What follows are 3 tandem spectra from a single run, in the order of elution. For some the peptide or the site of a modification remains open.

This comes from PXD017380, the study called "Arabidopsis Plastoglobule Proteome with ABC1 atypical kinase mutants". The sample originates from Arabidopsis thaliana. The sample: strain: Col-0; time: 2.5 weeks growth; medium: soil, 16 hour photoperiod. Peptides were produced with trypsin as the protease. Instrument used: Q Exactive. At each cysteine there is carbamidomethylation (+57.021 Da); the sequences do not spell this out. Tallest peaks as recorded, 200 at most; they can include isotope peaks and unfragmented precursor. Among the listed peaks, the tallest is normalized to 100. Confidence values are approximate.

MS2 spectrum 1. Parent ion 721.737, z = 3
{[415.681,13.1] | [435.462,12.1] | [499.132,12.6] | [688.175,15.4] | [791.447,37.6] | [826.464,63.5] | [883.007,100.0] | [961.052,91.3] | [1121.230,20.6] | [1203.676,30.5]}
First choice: NQGVIAPTDRTVVVSTAHGLK (confidence 0.60)
Neutral mass: 2162.189 Da
Fragment annotation: 826.464 is y(16) 2+, 883.007 is y(17) 2+, 961.052 is y(19) 2+

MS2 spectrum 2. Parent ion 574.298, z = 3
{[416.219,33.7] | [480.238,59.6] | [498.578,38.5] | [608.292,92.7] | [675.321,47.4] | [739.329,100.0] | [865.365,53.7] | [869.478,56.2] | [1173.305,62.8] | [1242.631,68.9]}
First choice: LKDLPASSGIMQTM[+15.9949]GR (confidence 0.55)
Neutral mass: 1719.872 Da
Fragment annotation: 608.292 is y(5), 739.329 is y(6), 869.478 is b(9), 675.321 is y(6)-CH4SO

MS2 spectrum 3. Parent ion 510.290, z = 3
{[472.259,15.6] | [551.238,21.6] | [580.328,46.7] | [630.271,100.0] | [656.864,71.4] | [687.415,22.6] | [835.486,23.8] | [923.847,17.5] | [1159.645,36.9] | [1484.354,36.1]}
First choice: GKPSPDIFLEAAKR (confidence 0.60)
Neutral mass: 1527.848 Da
Fragment annotation: 687.415 is y(6), 1159.645 is y(10), 580.328 is y(10) 2+